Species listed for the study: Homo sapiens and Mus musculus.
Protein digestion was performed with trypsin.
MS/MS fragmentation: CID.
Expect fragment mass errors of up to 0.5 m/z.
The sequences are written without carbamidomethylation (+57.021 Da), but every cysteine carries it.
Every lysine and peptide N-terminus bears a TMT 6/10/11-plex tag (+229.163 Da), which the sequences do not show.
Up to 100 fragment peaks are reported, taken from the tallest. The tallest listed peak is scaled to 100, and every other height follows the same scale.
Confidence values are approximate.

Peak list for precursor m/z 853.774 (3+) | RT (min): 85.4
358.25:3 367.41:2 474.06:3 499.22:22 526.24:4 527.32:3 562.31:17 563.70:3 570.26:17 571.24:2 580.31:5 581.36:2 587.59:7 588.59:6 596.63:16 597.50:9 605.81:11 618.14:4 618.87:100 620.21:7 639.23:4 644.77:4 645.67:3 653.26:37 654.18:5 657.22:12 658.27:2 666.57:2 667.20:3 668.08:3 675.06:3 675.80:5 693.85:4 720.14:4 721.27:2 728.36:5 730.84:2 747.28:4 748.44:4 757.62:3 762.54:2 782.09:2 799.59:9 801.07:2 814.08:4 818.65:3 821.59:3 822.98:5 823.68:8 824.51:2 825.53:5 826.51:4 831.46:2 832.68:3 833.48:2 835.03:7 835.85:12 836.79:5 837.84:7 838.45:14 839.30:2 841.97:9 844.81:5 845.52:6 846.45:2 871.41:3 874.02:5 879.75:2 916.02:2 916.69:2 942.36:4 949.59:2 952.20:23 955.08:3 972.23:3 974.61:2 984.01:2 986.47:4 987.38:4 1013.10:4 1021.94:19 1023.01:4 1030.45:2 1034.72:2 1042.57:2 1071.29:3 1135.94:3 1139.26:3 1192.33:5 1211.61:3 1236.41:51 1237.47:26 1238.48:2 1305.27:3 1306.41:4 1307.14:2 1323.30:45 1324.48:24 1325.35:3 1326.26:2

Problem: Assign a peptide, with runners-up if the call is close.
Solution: QPAPAEENGSLPPGDAAASAPLGGR, almost certain, 99%

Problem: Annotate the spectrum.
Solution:
| m/z | ion |
|---|---|
| 499.22 | y5 |
| 570.26 | y6 |
| 657.22 | y7 |
| 728.36 | y8 |
| 799.59 | y9 |
| 1042.57 | y12 |
| 1236.41 | y14 |
| 618.87 | y14++ |
| 358.25 | b1 |
| 526.24 | b3 |
| 605.81 | b10++ |
| 1323.30 | b11 |
| 1021.94 | b20-H2O++ |
| 952.20 | b18++ or b7 |
| 571.24 | y6 iso1 |
| 658.27 | y7 iso1 |
| 1237.47 | y14 iso1 |
| 1324.48 | b11 iso1 |